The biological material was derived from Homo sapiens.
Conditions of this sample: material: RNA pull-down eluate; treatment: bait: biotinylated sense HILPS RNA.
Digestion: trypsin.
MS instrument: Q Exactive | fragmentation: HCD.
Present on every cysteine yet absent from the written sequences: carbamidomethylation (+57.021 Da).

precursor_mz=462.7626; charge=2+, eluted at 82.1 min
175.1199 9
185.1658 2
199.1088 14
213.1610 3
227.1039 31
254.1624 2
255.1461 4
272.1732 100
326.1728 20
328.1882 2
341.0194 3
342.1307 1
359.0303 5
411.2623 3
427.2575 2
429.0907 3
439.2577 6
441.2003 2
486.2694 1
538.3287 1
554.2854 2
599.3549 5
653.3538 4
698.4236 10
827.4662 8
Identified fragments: 175.1199 y1, 185.1658 internal VL-CO, 199.1088 a2, 213.1610 internal VL, 227.1039 b2, 254.1624 y2-H2O, 255.1461 y2-NH3, 272.1732 y2, 326.1728 b3, 328.1882 internal LVD, 411.2623 a4, 427.2575 internal VLVD, 439.2577 b4, 486.2694 y4, 538.3287 b5, 599.3549 y5, 653.3538 b6, 698.4236 y6, 827.4662 y7
Putative IDs: {"PEVLVDPR": "99%"}
Mass error: +3.3 ppm
Intensity explained: 93%
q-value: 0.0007
Protein: Serine/threonine-protein kinase PLK1 (PLK1, P53350)
Position in protein: 41-48
Taxon: Homo sapiens